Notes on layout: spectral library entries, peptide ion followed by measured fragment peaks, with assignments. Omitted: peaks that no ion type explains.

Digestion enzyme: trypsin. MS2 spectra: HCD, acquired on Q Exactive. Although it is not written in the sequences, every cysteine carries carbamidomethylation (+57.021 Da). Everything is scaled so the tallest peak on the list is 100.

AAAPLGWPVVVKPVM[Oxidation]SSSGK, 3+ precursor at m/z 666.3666
143.081/67 = b2
159.091/12 = imm(W)
214.118/20 = b3
268.164/27 = int PLG
296.196/15 = int PVV
311.170/13 = b4
404.694/11 = y8 2+
454.243/41 = int PLGW
595.329/90 = y17 3+
619.007/15 = y18 3+
744.383/15 = y8-CH4SO
755.419/17 = y15-CH4SO 2+
758.907/22 = y14 2+
759.415/23 = y14 2+ isotope
787.421/100 = y15 2+
808.383/56 = y8
843.962/41 = y16 2+
860.490/16 = y17-CH4SO 2+
892.488/55 = y17 2+
936.478/18 = y9
1035.548/17 = y10
1134.614/12 = y11
1266.737/11 = y13-CH4SO
1330.732/30 = y13
Reliability: 99%

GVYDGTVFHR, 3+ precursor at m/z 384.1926
88.040/3 = imm(D)
110.071/5 = imm(H)
112.087/4 = imm(R-NH3)
120.081/23 = imm(F)
129.102/100 = a2
136.075/83 = imm(Y)
157.097/13 = b2
158.091/3 = y1-NH3
175.118/30 = y1
201.123/6 = int TV
219.148/13 = int VF-CO
230.126/3 = y3 2+
247.143/3 = int VF
251.102/13 = int YD-CO
256.092/3 = int DGT-H2O
263.138/7 = int VY
274.101/3 = int DGT
279.097/11 = int YD
279.659/4 = y4 2+
312.177/10 = y2
336.119/3 = int YDG
349.688/5 = y6-H2O 2+
358.694/9 = y6 2+
407.202/5 = y7-H2O 2+
416.207/8 = y7 2+
459.244/27 = y3
488.732/4 = b9 2+
489.228/4 = y8-NH3 2+
497.739/7 = y8 2+
558.311/16 = y4
659.359/5 = y5
716.380/24 = y6
831.405/17 = y7
Reliability: 99%

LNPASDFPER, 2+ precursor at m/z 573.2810
84.045/5 = imm(E-H2O)
86.097/74 = imm(L/I)
102.054/3 = imm(E)
120.081/10 = imm(F)
141.102/26 = int PA-CO
158.091/4 = y1-NH3
169.096/28 = int PA
175.118/44 = y1
200.138/11 = a2
211.107/15 = b2-NH3
228.133/34 = b2
256.128/5 = int PAS
371.153/8 = int PASD
401.213/12 = y3
450.713/15 = y8-H2O 2+
459.717/100 = y8 2+
548.280/29 = y4
663.306/7 = y5
750.338/38 = y6
821.374/22 = y7
918.427/53 = y8
Reliability: 99%

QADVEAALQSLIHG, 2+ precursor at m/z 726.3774
101.071/15 = a1
110.071/31 = imm(H)
172.107/40 = a2
173.128/97 = int SL-CO
182.092/14 = b2-H2O
183.076/15 = b2-NH3
200.102/42 = b2
201.122/75 = int SL
213.097/100 = y2
229.117/12 = int VE
286.139/11 = int ADV
297.118/23 = b3-H2O
298.101/24 = b3-NH3
311.170/10 = int LQS-H2O
315.128/45 = b3
326.181/29 = y3
329.181/17 = int LQS
386.203/12 = a4
396.185/19 = b4-H2O
397.170/46 = b4-NH3
414.197/18 = b4
415.179/10 = int ADVE
439.266/12 = y4
525.227/13 = b5-H2O
526.212/32 = b5-NH3
526.295/36 = y5
543.242/10 = b5
597.249/26 = b6-NH3
618.312/17 = y12-NH3 2+
637.328/20 = y6-NH3
654.355/24 = y6
667.299/9 = b7-H2O
668.286/15 = b7-NH3
717.370/91 = precursor-H2O 2+
767.437/46 = y7
838.474/55 = y8
909.511/72 = y9
1020.542/13 = y10-H2O
1038.552/71 = y10
1108.557/11 = b11-H2O
1137.622/17 = y11
1221.641/17 = b12-H2O
1252.644/38 = y12
Reliability: 99%